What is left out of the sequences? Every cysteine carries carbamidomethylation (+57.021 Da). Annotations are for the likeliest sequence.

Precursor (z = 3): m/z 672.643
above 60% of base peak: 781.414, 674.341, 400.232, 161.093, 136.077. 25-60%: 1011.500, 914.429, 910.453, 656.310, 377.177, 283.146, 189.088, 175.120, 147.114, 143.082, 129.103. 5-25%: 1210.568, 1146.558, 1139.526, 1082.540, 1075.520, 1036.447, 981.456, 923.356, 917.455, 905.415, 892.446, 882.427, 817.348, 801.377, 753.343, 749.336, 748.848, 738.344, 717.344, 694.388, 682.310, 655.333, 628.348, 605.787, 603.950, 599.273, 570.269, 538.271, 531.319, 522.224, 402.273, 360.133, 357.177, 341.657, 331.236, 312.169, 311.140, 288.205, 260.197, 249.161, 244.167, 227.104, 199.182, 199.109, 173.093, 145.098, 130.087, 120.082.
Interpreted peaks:
147.114 → y1
260.197 → y2
331.236 → y3
402.273 → y4
531.319 → y5
694.388 → y6
781.414 → y7
910.453 → y8
1011.500 → y9
1082.540 → y10
801.377 → y14^2
914.429 → y16^2
189.088 → b2
129.103 → y1-H2O
130.087 → y1-NH3
892.446 → y8-H2O
882.427 → y16-CH4SO^2
905.415 → y16-H2O^2
161.093 → a2
143.082 → internal AA
145.098 → internal AT-CO
173.093 → internal AT
199.109 → internal PE-CO
227.104 → internal PE
599.273 → internal PEKDE
136.077 → imm(Y)
Shortlist: {"TSPEKDEM[Oxidation]ATESYEAAIK": "99%"}
Mods: oxidation on M8; Chemical formula: C84H134N20O35S; Theoretical neutral mass: 2014.9041 Da; Intensity explained: 52%; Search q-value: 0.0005; Observed mass: 2014.907 Da; Residues whose order the peaks leave open: T1-S2, P3-E4, K5-M8

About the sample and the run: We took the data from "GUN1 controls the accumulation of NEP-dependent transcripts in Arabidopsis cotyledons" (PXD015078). Sample origin: Arabidopsis thaliana. Sample conditions: strain: Col-0; genotype: wild type; material: seedlings (cotyledons); treatment: none (no lincomycin); time: 6 days after sowing; extract: soluble protein fraction. The sample was digested using trypsin. Tandem mass spectra were obtained on Q Exactive.